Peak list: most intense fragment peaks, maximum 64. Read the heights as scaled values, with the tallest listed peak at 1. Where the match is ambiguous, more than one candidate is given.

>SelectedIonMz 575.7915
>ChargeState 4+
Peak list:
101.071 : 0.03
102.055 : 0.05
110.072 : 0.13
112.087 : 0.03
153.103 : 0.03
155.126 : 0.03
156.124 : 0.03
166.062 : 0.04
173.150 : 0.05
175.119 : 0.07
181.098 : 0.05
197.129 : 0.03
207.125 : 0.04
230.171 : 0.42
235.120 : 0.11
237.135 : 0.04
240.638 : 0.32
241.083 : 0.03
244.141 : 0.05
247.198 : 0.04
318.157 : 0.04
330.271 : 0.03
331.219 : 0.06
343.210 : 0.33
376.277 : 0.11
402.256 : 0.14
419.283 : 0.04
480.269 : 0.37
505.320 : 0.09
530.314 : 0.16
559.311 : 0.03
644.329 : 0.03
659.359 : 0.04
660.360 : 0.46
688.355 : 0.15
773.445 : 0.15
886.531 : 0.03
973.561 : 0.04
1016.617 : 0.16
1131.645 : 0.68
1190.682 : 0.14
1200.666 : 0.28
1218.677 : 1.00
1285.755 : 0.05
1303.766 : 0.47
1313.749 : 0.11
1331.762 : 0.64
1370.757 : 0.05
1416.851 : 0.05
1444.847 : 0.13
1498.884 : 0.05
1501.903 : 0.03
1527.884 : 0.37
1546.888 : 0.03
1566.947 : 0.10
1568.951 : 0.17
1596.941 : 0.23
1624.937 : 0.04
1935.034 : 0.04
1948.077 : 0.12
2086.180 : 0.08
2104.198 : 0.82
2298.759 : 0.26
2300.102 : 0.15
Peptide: [TMT6plex]-TAQEK[TMT6plex]DSLIT[Phospho]PHVS[Phospho]R
Estimated confidence: 99%
Other contenders: n/a
Mods: a TMT 6/10/11-plex tag on the N-terminus, a TMT 6/10/11-plex tag on K5, phosphorylation on T10 and phosphorylation on S14; Molecular formula: C87[13C]8H162N24[15N]2O35P2; Monoisotopic mass: 2299.1380 Da; Error: -0.5 ppm; Share of listed intensity explained: 64%; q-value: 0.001; Neutral mass: 2299.137 Da; Order not shown by the fragments: T10-S14
Fragment ions: 175.119 y1, 331.219 b1, 402.256 b2, 530.314 b3, 659.359 b4, 1016.617 b5, 1131.645 b6, 1218.677 b7, 1331.762 b8, 1444.847 b9, 244.141 y2-H3PO4, 343.210 y3-H3PO4, 480.269 y4-H3PO4, 240.638 y4-H3PO4²⁺, 1200.666 b7-H2O, 1313.749 b8-H2O, 1527.884 b10-H3PO4, 1624.937 b11-H3PO4, 1190.682 a7, 1303.766 a8, 1416.851 a9, 207.125 internal-PH-CO, 235.120 internal-PH, 237.135 internal-HV, 101.071 immonium Q, 102.055 immonium E, 110.072 immonium H, 112.087 immonium R-NH3, 230.171 intact tag

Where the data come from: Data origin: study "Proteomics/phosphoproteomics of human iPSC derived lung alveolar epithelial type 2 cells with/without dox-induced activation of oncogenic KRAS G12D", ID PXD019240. Sample species: Homo sapiens. Sample details: strain: iPSC line with NKX2-1 GFP and SFTPC tdTomato reporters; material: iPSC-derived alveolar epithelial type 2 cells; genotype: doxycycline-inducible KRAS G12D in AAVS1; extract: phosphopeptide enrichment; tmt mix: doxycycline vs vehicle. Proteolysis: trypsin. Mass spectrometer: Q Exactive HF-X. Fragment peaks have been charge-reduced to 1+ wherever their charge could be determined.